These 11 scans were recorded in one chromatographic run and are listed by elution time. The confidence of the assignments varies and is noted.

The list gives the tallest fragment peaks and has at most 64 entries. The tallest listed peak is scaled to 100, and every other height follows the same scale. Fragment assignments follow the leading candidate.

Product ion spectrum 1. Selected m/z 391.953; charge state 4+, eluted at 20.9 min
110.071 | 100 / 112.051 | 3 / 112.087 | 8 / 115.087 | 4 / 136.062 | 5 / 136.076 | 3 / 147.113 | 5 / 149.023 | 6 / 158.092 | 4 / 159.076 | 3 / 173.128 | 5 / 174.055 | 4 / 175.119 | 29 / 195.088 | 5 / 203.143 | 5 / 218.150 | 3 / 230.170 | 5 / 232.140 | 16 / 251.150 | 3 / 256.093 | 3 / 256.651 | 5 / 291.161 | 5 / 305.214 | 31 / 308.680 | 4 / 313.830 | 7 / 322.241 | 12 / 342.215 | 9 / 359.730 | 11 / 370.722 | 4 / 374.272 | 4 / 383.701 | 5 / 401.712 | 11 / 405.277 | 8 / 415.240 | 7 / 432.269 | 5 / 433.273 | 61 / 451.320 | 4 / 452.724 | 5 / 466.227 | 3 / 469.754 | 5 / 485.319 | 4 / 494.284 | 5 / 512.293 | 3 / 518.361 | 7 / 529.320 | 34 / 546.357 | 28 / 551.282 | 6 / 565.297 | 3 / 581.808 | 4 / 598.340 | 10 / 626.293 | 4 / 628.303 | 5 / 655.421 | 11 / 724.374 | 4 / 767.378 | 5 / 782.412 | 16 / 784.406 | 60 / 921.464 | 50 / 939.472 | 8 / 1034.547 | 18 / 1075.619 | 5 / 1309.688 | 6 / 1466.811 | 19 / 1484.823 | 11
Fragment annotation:
m/z 110.071: immonium H
m/z 112.087: immonium R-17
m/z 158.092: y1-17
m/z 175.119: y1
m/z 195.088: int. HG
m/z 251.150: int. LH
m/z 256.651: y4-17(2+)
m/z 305.214: cleaved tag
m/z 342.215: b3(2+)
m/z 370.722: b4(2+)
m/z 405.277: a1
m/z 415.240: y3-17
m/z 432.269: y3
m/z 433.273: b1
m/z 469.754: b6-98(2+)
m/z 512.293: y4-17
m/z 518.361: a2
m/z 529.320: y4
m/z 546.357: b2
m/z 598.340: y5-98
m/z 655.421: a3
m/z 784.406: y7-98
m/z 921.464: y8-98
m/z 1034.547: y9-98
Best match: [TMTpro]-QLHGES[Phospho]PTRR (confidence 99%)
Explained intensity: 67%; Cleavages seen: 7 of 9; Precursor neutral mass: 1563.783 Da

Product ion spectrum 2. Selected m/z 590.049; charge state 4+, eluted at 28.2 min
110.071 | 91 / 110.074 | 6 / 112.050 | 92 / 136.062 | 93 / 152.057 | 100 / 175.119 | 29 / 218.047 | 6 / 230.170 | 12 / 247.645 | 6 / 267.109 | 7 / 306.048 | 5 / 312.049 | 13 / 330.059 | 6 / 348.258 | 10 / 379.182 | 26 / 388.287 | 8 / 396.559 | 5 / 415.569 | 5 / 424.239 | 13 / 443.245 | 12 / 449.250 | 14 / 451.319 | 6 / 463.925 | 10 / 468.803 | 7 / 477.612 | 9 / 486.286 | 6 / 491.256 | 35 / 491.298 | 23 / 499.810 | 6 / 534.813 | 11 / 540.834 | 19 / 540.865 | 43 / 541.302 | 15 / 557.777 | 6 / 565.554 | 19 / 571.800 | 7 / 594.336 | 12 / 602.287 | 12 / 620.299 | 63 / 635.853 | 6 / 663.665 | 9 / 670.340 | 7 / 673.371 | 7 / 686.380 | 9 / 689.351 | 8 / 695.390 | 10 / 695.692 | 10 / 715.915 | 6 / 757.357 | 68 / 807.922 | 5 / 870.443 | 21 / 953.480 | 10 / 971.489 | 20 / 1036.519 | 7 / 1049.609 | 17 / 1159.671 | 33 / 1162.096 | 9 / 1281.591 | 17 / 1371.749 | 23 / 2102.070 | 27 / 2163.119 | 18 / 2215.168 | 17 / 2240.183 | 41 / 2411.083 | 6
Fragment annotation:
m/z 110.071: immonium H
m/z 175.119: y1
m/z 379.182: y6(2+)
m/z 491.256: y4
m/z 491.298: b3(2+)
m/z 565.554: p-98(4+)
m/z 594.336: b5-98(2+)
m/z 602.287: y5-18
m/z 620.299: y5
m/z 695.390: b7-98(2+)
m/z 757.357: y6
m/z 870.443: y7
m/z 953.480: y8-18
m/z 971.489: y8
Best match: [TMTpro]-K[TMTpro]EDS[Phospho]HTTLHETTNR (confidence 80%) / [TMTpro]-K[TMTpro]EDSHT[Phospho]TLHETTNR (confidence 20%)
Precursor neutral mass: 2356.167 Da

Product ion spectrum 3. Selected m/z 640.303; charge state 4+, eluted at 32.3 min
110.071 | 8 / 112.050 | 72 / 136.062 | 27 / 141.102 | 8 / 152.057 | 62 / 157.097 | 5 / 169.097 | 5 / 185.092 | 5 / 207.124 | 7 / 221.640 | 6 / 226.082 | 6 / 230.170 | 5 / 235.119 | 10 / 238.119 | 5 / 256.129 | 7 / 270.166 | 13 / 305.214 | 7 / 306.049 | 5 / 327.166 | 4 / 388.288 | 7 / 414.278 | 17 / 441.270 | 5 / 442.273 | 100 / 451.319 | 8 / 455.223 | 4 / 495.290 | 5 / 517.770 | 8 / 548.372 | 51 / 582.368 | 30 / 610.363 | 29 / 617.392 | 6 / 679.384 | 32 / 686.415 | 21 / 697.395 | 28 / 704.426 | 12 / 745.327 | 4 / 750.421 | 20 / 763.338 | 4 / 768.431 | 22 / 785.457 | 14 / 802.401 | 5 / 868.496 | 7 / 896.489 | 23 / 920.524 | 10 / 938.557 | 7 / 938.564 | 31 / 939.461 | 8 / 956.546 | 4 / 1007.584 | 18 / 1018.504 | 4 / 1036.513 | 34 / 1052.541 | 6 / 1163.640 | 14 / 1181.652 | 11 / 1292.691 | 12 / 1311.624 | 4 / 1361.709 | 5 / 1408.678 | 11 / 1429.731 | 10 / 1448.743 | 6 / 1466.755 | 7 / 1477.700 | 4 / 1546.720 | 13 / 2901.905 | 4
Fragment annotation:
m/z 110.071: immonium H
m/z 141.102: int. PA-28
m/z 157.097: int. PS-28
m/z 169.097: int. PA
m/z 185.092: int. PS
m/z 207.124: int. PH-28
m/z 221.640: b1(2+)
m/z 235.119: int. PH
m/z 238.119: int. PAS-18
m/z 256.129: int. PAS
m/z 270.166: b2(2+)
m/z 305.214: cleaved tag
m/z 327.166: int. PASA
m/z 414.278: a1
m/z 442.273: b1
m/z 451.319: y1
m/z 455.223: int. PASAQ
m/z 548.372: y2
m/z 582.368: a3
m/z 610.363: b3
m/z 617.392: y3-98
m/z 679.384: b4-18
m/z 697.395: b4
m/z 704.426: y4-98
m/z 750.421: b5-18
m/z 768.431: b5
m/z 802.401: y4
m/z 868.496: a6
m/z 896.489: b6
m/z 939.461: y5
m/z 1018.504: y6-18
m/z 1036.513: y6
m/z 1052.541: b8-98
m/z 1311.624: y9
m/z 1408.678: y10
m/z 1477.700: y11-98
Best match: [TMTpro]-HPASAQSS[Phospho]PSSTPHSS[Phospho]PK[TMTpro] (confidence 75%) / [TMTpro]-HPASAQS[Phospho]SPSSTPHSS[Phospho]PK[TMTpro] (confidence 10%) / [TMTpro]-HPASAQSS[Phospho]PSSTPHS[Phospho]SPK[TMTpro] (confidence 5%)
Precursor neutral mass: 2557.183 Da

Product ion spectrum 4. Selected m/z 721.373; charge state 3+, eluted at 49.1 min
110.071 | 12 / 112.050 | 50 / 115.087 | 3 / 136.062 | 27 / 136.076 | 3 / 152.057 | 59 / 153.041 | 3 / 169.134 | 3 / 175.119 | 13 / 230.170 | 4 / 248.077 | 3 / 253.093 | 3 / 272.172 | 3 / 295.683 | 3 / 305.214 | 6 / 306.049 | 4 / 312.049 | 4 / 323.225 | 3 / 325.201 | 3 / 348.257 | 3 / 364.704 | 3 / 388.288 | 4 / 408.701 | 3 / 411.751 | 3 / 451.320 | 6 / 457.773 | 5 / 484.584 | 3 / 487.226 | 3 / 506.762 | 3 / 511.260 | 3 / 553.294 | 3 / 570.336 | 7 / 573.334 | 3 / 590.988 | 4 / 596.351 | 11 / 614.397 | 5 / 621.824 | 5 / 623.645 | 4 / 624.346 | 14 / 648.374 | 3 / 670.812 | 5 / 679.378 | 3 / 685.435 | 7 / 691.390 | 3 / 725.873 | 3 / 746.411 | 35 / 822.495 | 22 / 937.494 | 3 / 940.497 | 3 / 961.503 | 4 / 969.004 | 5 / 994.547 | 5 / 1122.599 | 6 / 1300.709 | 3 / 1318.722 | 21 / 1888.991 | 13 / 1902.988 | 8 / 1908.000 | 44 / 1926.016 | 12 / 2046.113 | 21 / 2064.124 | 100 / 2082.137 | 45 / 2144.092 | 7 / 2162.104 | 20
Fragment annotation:
m/z 110.071: immonium H
m/z 175.119: y1
m/z 295.683: b2(2+)
m/z 305.214: cleaved tag
m/z 411.751: y8(2+)
m/z 553.294: y11-17(2+)
m/z 573.334: b2-17
m/z 614.397: y6
m/z 621.824: b9-98(2+)
m/z 670.812: b9(2+)
m/z 685.435: y7
m/z 725.873: b11-98(2+)
m/z 746.411: b4-98
m/z 822.495: y8
m/z 994.547: y10
m/z 1122.599: y11
m/z 1300.709: y13-18
m/z 1318.722: y13
m/z 2162.104: p
Best match: [TMTpro]-ERSS[Phospho]PVQGDHAVLGAVR (confidence 95%) / [TMTpro]-ERS[Phospho]SPVQGDHAVLGAVR (confidence 5%)
Explained intensity: 26%; Cleavages seen: 8 of 16; Precursor neutral mass: 2161.097 Da

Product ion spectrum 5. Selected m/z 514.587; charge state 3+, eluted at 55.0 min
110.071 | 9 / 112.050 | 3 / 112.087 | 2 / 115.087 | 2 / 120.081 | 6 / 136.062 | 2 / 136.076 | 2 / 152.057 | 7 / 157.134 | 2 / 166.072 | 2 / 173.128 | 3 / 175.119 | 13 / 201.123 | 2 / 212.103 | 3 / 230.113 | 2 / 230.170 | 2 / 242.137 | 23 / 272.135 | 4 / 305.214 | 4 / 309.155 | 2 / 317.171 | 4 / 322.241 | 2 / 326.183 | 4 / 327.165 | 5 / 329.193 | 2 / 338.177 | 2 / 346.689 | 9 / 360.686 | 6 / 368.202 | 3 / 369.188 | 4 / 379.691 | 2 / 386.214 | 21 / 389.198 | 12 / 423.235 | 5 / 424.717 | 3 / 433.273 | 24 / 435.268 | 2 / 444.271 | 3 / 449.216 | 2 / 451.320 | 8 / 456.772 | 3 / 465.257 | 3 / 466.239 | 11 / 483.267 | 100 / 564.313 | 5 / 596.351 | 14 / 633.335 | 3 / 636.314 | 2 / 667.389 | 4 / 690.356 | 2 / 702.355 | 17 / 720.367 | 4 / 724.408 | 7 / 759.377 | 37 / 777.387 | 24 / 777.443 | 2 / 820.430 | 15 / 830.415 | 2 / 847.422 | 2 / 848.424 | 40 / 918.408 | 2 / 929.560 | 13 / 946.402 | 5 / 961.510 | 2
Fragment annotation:
m/z 112.087: immonium R-17
m/z 175.119: y1
m/z 212.103: int. PN
m/z 242.137: y4(2+)
m/z 272.135: y2-17
m/z 305.214: cleaved tag
m/z 309.155: int. PPN
m/z 368.202: y3-18
m/z 369.188: y3-17
m/z 386.214: y3
m/z 433.273: b1
m/z 465.257: y4-18
m/z 466.239: y4-17
m/z 483.267: y4
m/z 564.313: b2
m/z 596.351: y5
m/z 633.335: b3-98
m/z 667.389: y6
m/z 720.367: b4-98
m/z 724.408: y7
m/z 777.387: b5-98
m/z 848.424: b6-98
m/z 918.408: a6
m/z 946.402: b6
m/z 961.510: b7-98
Best match: [TMTpro]-QMS[Phospho]SGAIPPNR (confidence 85%) / [TMTpro]-QMSS[Phospho]GAIPPNR (confidence 10%)
Explained intensity: 61%; Cleavages seen: 8 of 10; Precursor neutral mass: 1540.739 Da

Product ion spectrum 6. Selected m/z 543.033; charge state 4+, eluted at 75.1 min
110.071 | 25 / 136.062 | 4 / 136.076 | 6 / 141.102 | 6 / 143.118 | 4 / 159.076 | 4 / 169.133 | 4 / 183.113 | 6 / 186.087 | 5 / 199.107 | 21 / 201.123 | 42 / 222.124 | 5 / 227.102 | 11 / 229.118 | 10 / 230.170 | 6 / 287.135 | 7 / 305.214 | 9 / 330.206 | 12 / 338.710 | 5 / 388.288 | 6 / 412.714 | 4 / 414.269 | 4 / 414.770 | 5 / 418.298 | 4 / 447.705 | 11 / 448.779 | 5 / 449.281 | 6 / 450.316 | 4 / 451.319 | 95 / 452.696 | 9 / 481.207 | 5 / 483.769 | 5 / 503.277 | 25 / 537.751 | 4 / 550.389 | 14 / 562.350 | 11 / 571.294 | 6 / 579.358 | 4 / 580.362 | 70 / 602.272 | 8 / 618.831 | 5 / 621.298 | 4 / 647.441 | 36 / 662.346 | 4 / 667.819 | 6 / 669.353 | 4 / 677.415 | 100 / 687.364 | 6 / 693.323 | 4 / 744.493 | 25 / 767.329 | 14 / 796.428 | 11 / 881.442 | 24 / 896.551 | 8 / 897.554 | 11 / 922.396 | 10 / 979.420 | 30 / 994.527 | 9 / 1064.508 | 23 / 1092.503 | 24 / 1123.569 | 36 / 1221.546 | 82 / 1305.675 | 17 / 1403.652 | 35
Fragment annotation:
m/z 110.071: immonium H
m/z 159.076: int. SA
m/z 183.113: int. LS-18
m/z 199.107: int. PE-28
m/z 201.123: int. LS
m/z 227.102: int. PE
m/z 305.214: cleaved tag
m/z 330.206: y3-18(2+)
m/z 412.714: b5-98(2+)
m/z 451.319: y1
m/z 452.696: b5-18(2+)
m/z 481.207: b6-18(2+)
m/z 503.277: b2-98
m/z 537.751: b7-18(2+)
m/z 562.350: y2-18
m/z 580.362: y2
m/z 602.272: b8-18(2+)
m/z 618.831: b9-98(2+)
m/z 621.298: int. PSHGLE
m/z 662.346: b10-98(2+)
m/z 667.819: b9(2+)
m/z 677.415: y3
m/z 687.364: b4-98
m/z 767.329: b4-18
m/z 881.442: b6-98
m/z 922.396: b5
m/z 979.420: b6
m/z 994.527: b7-98
m/z 1064.508: a7
m/z 1092.503: b7
m/z 1123.569: b8-98
m/z 1221.546: b8
m/z 1403.652: b10-18
Best match: [TMTpro]-ES[Phospho]PSHGLELSAPEK[TMTpro] (confidence 99%)
Explained intensity: 76%; Cleavages seen: 8 of 13; Precursor neutral mass: 2168.103 Da

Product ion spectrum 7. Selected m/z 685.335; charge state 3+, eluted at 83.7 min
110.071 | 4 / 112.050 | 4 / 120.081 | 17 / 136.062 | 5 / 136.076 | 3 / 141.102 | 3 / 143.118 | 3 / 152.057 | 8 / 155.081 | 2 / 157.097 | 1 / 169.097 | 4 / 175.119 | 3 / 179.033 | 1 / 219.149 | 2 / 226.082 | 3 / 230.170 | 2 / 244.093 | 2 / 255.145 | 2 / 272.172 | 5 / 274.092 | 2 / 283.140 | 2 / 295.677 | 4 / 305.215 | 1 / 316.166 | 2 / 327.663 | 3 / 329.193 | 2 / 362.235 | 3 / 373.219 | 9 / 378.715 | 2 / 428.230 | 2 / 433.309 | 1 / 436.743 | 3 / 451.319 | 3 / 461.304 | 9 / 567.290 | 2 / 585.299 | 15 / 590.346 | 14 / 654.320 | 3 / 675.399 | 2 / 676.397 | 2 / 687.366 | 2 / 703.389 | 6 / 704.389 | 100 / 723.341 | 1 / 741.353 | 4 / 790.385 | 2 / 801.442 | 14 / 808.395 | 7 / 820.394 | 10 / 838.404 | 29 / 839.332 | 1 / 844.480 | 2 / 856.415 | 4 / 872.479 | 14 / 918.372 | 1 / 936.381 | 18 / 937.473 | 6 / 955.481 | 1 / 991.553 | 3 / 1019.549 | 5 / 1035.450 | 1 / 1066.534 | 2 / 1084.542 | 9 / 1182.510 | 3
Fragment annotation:
m/z 120.081: immonium F
m/z 141.102: int. PA-28
m/z 169.097: int. PA
m/z 175.119: y1
m/z 226.082: int. EN-18
m/z 244.093: int. EN
m/z 255.145: y2-17
m/z 272.172: y2
m/z 283.140: int. NPA
m/z 305.215: cleaved tag
m/z 316.166: int. PAF
m/z 327.663: y6-98(2+)
m/z 362.235: b1
m/z 373.219: y3
m/z 433.309: a2
m/z 461.304: b2
m/z 567.290: y5-18
m/z 585.299: y5
m/z 590.346: b3
m/z 654.320: y6-98
m/z 676.397: a4
m/z 687.366: b4-17
m/z 704.389: b4
m/z 741.353: y7-98
m/z 801.442: b5
m/z 838.404: y8-98
m/z 839.332: y7
m/z 844.480: a6
m/z 872.479: b6
m/z 918.372: y8-18
m/z 936.381: y8
m/z 937.473: y9-98
m/z 991.553: a7
m/z 1019.549: b7
m/z 1035.450: y9
m/z 1084.542: y10-98
m/z 1182.510: y10
Best match: [TMTpro]-GVENPAFVPSS[Phospho]PDTPR (confidence 98%)
Explained intensity: 78%; Cleavages seen: 13 of 15; Precursor neutral mass: 2052.983 Da

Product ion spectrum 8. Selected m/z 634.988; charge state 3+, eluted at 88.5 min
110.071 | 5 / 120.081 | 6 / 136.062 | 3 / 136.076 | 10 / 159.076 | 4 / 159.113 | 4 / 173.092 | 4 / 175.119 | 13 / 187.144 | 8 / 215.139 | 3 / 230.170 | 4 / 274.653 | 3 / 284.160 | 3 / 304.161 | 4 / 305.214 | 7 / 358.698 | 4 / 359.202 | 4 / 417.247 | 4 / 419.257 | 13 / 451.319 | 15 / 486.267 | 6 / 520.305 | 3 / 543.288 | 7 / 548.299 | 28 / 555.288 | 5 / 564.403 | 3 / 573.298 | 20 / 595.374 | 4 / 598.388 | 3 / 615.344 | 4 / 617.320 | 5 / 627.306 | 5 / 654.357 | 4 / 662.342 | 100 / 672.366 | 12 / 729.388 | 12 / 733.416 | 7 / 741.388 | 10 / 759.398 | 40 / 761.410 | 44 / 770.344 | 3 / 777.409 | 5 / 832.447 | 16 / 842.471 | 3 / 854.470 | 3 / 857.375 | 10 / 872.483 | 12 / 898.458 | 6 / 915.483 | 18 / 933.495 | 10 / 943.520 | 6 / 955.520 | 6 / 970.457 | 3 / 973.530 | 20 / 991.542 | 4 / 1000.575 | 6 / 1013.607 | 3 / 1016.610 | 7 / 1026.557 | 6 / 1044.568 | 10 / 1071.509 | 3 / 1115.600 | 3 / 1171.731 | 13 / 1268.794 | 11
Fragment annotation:
m/z 173.092: int. AT
m/z 175.119: y1
m/z 187.144: int. TL-28
m/z 215.139: int. TL
m/z 304.161: y2
m/z 305.214: cleaved tag
m/z 417.247: y3
m/z 419.257: b1
m/z 486.267: y4-98
m/z 520.305: a2
m/z 548.299: b2
m/z 573.298: y5-98
m/z 662.342: b3
m/z 672.366: y6-98
m/z 733.416: a4
m/z 759.398: y7-98
m/z 761.410: b4
m/z 770.344: y6
m/z 832.447: b5
m/z 857.375: y7
m/z 872.483: y8-98
m/z 915.483: b6-18
m/z 933.495: b6
m/z 970.457: y8
m/z 973.530: y9-98
m/z 1044.568: y10-98
m/z 1071.509: y9
m/z 1115.600: b8-18
Best match: [TMTpro]-NENVATLSVSS[Phospho]LER (confidence 90%) / [TMTpro]-NENVATLSVS[Phospho]SLER (confidence 5%)
Explained intensity: 67%; Cleavages seen: 11 of 13; Precursor neutral mass: 1901.942 Da

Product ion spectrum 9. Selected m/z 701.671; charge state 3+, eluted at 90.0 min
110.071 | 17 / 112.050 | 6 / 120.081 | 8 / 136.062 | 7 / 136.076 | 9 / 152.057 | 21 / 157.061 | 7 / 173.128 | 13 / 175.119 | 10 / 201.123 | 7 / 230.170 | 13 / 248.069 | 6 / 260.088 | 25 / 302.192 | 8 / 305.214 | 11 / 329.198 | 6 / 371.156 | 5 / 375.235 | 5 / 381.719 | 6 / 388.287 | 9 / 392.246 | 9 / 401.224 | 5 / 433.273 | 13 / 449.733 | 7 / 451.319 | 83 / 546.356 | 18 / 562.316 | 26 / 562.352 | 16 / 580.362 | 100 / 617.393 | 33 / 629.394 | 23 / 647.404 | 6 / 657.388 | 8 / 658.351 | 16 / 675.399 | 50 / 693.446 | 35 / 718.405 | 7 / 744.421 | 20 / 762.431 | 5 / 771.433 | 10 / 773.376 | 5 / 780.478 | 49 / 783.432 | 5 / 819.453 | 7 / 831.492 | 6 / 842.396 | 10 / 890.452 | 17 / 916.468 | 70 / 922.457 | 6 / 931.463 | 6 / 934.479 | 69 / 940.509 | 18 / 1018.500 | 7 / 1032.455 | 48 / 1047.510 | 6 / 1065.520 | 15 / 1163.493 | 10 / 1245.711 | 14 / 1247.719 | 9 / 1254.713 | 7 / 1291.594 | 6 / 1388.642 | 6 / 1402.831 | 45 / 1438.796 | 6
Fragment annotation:
m/z 173.128: int. IS-28
m/z 201.123: int. IS
m/z 248.069: int. C[Carbamidomethyl]S
m/z 260.088: int. SGD
m/z 305.214: cleaved tag
m/z 392.246: b1
m/z 451.319: y1
m/z 562.316: b3-98
m/z 562.352: y2-18
m/z 580.362: y2
m/z 675.399: b4-98
m/z 693.446: y3
m/z 762.431: b5-98
m/z 773.376: b4
m/z 780.478: y4
m/z 819.453: b6-98
m/z 842.396: b5-18
m/z 934.479: b7-98
m/z 940.509: y5
m/z 1032.455: b7
m/z 1065.520: b8-98
m/z 1163.493: b8
Best match: [TMTpro]-STS[Phospho]ISGDMC[Carbamidomethyl]SLEK[TMTpro] (confidence 60%) / [TMTpro]-ST[Phospho]SISGDMC[Carbamidomethyl]SLEK[TMTpro] (confidence 35%)
Precursor neutral mass: 2101.991 Da

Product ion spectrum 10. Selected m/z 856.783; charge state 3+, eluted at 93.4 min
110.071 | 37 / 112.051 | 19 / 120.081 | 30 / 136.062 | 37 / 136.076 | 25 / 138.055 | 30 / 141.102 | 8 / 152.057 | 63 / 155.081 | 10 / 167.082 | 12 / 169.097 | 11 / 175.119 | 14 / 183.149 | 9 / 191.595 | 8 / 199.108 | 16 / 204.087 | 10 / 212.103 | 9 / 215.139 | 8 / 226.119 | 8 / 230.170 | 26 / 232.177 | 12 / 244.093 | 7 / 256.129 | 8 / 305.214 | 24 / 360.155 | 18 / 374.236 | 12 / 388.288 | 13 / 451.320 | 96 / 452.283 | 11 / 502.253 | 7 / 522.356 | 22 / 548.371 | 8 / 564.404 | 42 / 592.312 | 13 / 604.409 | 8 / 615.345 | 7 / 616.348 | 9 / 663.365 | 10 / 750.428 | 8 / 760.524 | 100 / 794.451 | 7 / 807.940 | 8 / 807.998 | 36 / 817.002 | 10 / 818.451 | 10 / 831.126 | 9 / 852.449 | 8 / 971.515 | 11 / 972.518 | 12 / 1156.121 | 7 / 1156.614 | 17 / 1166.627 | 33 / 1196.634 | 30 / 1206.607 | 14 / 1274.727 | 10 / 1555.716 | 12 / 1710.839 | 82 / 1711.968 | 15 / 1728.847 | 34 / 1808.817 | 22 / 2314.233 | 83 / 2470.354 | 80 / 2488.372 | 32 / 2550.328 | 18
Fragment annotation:
m/z 120.081: immonium F
m/z 136.076: immonium Y
m/z 305.214: cleaved tag
m/z 451.320: y1
m/z 452.283: b1
m/z 564.404: y2
m/z 615.345: b2
m/z 750.428: y11-98(2+)
m/z 760.524: y4
m/z 807.940: y12-98(2+)
m/z 971.515: b5
m/z 972.518: b5 13C
m/z 1196.634: b7-98
m/z 1274.727: y9
m/z 1710.839: b12-98
m/z 1808.817: b12
Best match: [TMTpro]-FYLQDRS[Phospho]PSQSDPVLK[TMTpro] (confidence 95%)
Explained intensity: 36%; Cleavages seen: 7 of 15; Precursor neutral mass: 2567.327 Da

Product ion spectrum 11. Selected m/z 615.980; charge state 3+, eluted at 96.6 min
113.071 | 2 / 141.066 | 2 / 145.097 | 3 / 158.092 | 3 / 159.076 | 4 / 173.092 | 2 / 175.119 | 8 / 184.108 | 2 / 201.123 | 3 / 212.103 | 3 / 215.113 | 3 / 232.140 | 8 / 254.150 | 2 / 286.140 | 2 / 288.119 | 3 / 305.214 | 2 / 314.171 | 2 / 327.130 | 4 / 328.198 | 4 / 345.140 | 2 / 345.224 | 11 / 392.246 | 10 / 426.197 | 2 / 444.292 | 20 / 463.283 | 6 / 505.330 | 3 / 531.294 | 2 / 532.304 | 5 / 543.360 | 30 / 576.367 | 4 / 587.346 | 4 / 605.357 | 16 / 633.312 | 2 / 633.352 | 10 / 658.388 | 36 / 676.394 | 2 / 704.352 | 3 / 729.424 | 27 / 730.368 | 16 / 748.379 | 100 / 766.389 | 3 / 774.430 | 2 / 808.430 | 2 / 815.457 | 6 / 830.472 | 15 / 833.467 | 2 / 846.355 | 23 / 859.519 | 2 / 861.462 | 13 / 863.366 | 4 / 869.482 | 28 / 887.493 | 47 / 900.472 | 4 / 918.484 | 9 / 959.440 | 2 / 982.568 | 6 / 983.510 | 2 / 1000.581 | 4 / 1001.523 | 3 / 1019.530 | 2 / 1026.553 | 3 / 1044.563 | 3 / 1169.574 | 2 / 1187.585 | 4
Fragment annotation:
m/z 141.066: int. GT-18
m/z 145.097: int. TA-28
m/z 158.092: y1-17
m/z 159.076: int. GT
m/z 173.092: int. TA
m/z 175.119: y1
m/z 215.113: y2-17
m/z 232.140: y2
m/z 286.140: int. DLG
m/z 288.119: int. TAD
m/z 305.214: cleaved tag
m/z 314.171: int. DVV
m/z 328.198: y3-17
m/z 345.140: int. GTAD
m/z 345.224: y3
m/z 392.246: b1
m/z 444.292: y4
m/z 463.283: b2
m/z 532.304: b3-98
m/z 543.360: y5
m/z 633.352: b4-98
m/z 658.388: y6
m/z 729.424: y7
m/z 748.379: b5-98
m/z 830.472: y8
m/z 846.355: b5
m/z 861.462: b6-98
m/z 869.482: y9-18
m/z 887.493: y9
m/z 918.484: b7-98
m/z 959.440: b6
m/z 982.568: y10-18
m/z 1000.581: y10
m/z 1019.530: b8-98
Best match: [TMTpro]-SAS[Phospho]TDLGTADVVLGR (confidence 85%) / [TMTpro]-SAST[Phospho]DLGTADVVLGR (confidence 10%)
Explained intensity: 80%; Cleavages seen: 12 of 14; Precursor neutral mass: 1844.918 Da

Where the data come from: Biological source: Rattus norvegicus. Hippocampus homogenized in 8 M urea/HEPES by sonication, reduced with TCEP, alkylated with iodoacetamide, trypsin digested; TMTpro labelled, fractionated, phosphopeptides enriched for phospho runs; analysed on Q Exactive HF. Sample details: material: hippocampus; time: young adult (8 weeks old at start); extract: phosphopeptide enrichment; tmt mix: ethanol gavage and water gavage rats; fraction: 10. Cleaved with trypsin. Instrument: Q Exactive HF.